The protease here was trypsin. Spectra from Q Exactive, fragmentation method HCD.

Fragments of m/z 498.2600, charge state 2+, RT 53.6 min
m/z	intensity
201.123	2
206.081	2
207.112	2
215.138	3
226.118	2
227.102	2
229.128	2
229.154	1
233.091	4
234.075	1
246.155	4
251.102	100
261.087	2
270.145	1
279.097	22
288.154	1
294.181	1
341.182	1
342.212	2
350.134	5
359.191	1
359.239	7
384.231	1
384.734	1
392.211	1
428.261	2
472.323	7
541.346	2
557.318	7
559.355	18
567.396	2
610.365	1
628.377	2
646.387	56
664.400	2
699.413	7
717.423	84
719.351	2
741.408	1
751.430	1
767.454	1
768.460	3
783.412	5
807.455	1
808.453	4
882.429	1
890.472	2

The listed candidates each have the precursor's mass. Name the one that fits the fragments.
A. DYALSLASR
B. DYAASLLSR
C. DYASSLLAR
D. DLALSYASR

Option C, DYASSLLAR.

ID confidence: 99%
Annotated peaks:
251.102,a2
717.423,y7
646.387,y6
279.097,b2
559.355,y5
472.323,y4
699.413,y7-18
359.239,y3
350.134,b3
246.155,y2
342.212,y3-17
628.377,y6-18
261.087,b2-18
201.123,SL internal
229.128,y2-17
541.346,y5-18
270.145,SSL-18 internal
288.154,SSL internal
359.191,ASSL internal